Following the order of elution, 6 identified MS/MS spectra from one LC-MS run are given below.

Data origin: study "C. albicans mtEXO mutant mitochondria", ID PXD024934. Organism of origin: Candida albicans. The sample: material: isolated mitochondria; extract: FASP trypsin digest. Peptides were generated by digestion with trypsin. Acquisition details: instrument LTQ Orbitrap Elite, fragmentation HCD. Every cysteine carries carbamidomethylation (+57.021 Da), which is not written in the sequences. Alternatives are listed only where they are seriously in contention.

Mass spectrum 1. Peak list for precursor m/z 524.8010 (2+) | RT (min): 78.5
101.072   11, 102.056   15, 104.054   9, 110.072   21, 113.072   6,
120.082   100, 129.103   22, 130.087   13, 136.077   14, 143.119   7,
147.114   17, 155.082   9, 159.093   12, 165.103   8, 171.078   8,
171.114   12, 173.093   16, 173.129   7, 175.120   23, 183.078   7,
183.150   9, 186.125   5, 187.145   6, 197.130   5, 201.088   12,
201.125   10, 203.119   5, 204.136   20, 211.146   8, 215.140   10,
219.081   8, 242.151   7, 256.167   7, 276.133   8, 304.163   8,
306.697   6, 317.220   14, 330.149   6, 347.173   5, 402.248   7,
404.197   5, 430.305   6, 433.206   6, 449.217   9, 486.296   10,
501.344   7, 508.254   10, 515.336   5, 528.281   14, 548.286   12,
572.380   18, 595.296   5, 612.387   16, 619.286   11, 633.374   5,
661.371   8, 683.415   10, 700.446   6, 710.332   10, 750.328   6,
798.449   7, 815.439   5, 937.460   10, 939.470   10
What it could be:
#1 EAFQAALLGK isolated at M+1 (very high, 99%)
Marked peaks:
101.07: imm(Q)
102.06: a1
120.08: imm(F)
129.10: y1-H2O
130.09: y1-NH3
147.11: y1
173.09: a2
183.08: b2-H2O
186.13: y2-H2O
201.09: b2
204.14: y2
256.17: internal AAL
317.22: y3
330.15: b3-H2O
347.17: internal AFQ
430.31: y4
501.34: y5
572.38: y6
683.42: y7-NH3
700.45: y7

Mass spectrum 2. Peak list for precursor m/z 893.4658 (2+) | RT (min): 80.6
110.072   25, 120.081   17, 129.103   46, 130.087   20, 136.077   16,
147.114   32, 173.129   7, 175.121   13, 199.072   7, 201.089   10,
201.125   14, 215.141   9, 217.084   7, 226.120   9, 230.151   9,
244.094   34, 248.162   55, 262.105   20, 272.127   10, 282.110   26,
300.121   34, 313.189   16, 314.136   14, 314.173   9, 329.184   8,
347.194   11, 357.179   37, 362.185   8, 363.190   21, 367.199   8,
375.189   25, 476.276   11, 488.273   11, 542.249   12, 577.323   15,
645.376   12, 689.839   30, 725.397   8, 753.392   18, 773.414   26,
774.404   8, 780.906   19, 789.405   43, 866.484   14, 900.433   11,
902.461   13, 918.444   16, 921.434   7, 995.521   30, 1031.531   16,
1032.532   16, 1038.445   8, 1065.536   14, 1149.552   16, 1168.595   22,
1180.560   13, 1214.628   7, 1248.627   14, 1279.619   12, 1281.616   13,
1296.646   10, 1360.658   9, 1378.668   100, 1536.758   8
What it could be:
#1 SSSLIQHLEPDTLDTK isolated at M+2 (very high, 99%)
Marked peaks:
110.07: imm(H)
129.10: y1-H2O
130.09: y1-NH3
147.11: y1
173.13: internal SL-CO
199.07: internal DT-H2O
201.13: internal SL
215.14: internal TL
217.08: internal DT
230.15: y2-H2O
244.09: b3-H2O
248.16: y2
262.11: b3
314.14: internal PDT
347.19: a4
357.18: b4-H2O
363.19: y3
375.19: b4
476.28: y4
488.27: b5
542.25: internal PDTLD
577.32: y5
725.40: a7
753.39: b7
789.41: y7
866.48: b8
900.43: y8-H2O
918.44: y8
995.52: b9
1031.53: y9
1032.53: y9 M+1
1168.60: y10
1279.62: y11-NH3
1296.65: y11
1536.76: b14

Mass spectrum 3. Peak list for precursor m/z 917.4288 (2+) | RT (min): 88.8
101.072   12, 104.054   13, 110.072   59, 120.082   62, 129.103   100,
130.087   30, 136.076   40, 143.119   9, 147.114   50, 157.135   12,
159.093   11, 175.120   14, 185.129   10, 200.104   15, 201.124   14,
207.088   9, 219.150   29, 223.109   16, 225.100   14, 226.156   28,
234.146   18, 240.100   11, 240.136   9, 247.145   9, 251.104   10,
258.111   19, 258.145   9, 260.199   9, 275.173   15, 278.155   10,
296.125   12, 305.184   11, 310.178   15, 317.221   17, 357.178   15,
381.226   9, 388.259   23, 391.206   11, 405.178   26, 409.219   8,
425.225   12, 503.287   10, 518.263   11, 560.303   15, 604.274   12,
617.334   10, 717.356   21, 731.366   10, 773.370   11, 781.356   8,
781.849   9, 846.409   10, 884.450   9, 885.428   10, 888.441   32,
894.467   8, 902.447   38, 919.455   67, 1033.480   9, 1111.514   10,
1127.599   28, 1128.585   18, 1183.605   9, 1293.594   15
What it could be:
#1 ALSHMNFWDNNADGIK isolated at M+1 (very high, 98%)
Marked peaks:
104.05: imm(M)
110.07: imm(H)
120.08: imm(F)
129.10: y1-H2O
130.09: y1-NH3
147.11: y1
157.14: a2
159.09: imm(W)
185.13: b2
260.20: y2
317.22: y3
357.18: internal ADGI
381.23: a4
391.21: b4-H2O
409.22: b4
503.29: y5
617.33: y6
731.37: y7
781.36: y13 2+
846.41: y8
1293.59: y11

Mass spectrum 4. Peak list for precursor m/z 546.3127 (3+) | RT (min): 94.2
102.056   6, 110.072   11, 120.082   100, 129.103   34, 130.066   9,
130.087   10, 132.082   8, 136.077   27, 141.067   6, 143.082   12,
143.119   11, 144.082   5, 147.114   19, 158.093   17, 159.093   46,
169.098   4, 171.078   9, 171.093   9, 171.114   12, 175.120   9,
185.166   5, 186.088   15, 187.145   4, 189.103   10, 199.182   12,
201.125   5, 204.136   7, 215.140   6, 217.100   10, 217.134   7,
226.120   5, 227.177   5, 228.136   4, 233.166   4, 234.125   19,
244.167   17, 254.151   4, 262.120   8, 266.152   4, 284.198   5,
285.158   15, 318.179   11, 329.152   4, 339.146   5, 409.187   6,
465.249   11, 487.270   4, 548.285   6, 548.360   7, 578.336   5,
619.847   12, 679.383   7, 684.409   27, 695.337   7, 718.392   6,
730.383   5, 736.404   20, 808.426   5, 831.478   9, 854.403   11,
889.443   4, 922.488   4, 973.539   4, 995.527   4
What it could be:
#1 NAVLPPAPEDFKLPK isolated at M+1 (high, 85%)
#2 other (very low, 15%)
Marked peaks:
102.06: imm(E)
120.08: imm(F)
129.10: y1-H2O
130.09: y1-NH3
147.11: y1
158.09: a2
186.09: b2
244.17: y2
266.15: internal PPA
284.20: internal AVL
285.16: b3
487.27: y8 2+
619.85: y11 2+
730.38: internal PEDFKL
736.40: b14-H2O 2+
973.54: y8

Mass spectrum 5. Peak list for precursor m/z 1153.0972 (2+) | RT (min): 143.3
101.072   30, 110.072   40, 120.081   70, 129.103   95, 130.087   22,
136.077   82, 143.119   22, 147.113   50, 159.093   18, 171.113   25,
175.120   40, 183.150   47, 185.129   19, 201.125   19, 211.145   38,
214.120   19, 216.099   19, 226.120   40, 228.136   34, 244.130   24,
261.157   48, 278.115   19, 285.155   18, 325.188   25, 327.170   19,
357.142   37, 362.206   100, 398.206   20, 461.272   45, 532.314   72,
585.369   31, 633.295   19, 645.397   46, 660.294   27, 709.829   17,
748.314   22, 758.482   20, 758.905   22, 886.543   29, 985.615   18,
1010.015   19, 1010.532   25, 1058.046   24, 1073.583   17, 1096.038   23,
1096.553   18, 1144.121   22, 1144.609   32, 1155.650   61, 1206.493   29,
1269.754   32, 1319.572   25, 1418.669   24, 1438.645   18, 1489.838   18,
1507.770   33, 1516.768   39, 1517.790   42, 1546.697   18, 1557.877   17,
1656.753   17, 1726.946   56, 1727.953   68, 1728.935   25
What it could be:
#1 LPSGDYDDTAGNLVQLLAVTNK isolated at M+1 (very high, 99%)
Marked peaks:
101.07: imm(Q)
129.10: y1-H2O
130.09: y1-NH3
136.08: imm(Y)
147.11: y1
183.15: a2
211.15: b2
244.13: y2-NH3
261.16: y2
285.16: internal GNL
357.14: internal PSGD
362.21: y3
461.27: y4
532.31: y5
633.30: b6
645.40: y6
748.31: b7
758.48: y7
886.54: y8
985.62: y9
1096.04: y21 2+
1206.49: b12
1269.75: y12
1319.57: b13
1418.67: b14
1546.70: b15

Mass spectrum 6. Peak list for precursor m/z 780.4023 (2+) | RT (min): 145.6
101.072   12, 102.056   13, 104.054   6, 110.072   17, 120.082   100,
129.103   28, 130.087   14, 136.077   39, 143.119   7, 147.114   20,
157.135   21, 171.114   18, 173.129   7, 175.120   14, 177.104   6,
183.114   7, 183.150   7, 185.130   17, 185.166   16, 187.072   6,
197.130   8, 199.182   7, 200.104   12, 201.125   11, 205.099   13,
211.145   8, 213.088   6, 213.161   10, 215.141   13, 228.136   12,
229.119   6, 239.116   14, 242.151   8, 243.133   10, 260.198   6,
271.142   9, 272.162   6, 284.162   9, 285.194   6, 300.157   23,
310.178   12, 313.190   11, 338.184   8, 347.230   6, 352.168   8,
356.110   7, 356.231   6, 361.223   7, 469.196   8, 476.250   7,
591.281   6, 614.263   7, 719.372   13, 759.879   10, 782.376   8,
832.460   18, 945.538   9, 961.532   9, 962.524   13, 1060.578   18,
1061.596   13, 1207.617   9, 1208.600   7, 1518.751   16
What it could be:
#1 FGFFDILKDDSVR isolated at M+1 (very high, 99%)
Marked peaks:
120.08: imm(F)
175.12: y1
177.10: a2
205.10: b2
352.17: b3
361.22: y3
476.25: y4
591.28: y5
614.26: b5
719.37: y6
832.46: y7
945.54: y8
1060.58: y9